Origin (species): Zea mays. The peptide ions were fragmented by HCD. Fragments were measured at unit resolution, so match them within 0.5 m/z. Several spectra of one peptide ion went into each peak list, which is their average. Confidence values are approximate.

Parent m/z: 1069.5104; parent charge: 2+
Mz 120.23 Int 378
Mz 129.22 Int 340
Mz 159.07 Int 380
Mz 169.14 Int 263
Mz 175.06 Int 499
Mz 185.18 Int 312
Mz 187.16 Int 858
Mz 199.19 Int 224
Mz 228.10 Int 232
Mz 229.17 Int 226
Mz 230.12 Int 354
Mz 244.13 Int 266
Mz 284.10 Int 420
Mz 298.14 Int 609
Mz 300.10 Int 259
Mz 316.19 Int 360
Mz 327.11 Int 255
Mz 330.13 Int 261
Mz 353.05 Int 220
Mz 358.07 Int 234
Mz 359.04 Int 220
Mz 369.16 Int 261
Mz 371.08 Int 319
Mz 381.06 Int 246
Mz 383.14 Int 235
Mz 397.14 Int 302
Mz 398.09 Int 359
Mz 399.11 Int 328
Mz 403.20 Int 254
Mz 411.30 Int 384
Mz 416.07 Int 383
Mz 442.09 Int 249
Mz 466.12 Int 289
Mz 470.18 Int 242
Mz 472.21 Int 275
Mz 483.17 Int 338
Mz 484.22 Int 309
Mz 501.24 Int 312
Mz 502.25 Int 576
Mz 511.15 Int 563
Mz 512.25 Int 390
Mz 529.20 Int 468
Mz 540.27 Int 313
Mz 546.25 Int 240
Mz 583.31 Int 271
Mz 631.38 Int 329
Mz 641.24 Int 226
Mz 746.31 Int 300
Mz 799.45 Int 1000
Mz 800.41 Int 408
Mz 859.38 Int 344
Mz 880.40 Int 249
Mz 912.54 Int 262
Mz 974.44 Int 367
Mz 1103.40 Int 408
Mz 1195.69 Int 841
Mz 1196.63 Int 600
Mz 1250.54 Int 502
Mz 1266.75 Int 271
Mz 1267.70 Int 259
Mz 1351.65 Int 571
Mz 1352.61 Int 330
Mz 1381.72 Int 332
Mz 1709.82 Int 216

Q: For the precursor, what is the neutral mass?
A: 2137.006 Da, from (m/z − 1.00728) × 2.

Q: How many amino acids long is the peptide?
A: 18 residues.

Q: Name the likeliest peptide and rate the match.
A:
#1 TLTIDNETFEDLDEVIDR	secure

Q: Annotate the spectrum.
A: 175.06 -> y1, 403.20 -> y3, 502.25 -> y4, 631.38 -> y5, 746.31 -> y6, 859.38 -> y7, 974.44 -> y8, 1103.40 -> y9, 1250.54 -> y10, 1351.65 -> y11, 1709.82 -> y14, 316.19 -> b3, 298.14 -> b3-H2O, 411.30 -> b4-H2O, 641.24 -> b6-NH3, 187.16 -> a2, 120.23 -> imm. F, 1352.61 -> y11 M+1

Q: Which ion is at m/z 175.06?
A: You are looking at y1 at m/z 175.06, which corresponds to the last residue (R), charge 1+.

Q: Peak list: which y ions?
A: y1, y3, y4, y5, y6, y7, y8, y9, y10, y11 and y14.

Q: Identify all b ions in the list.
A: b3.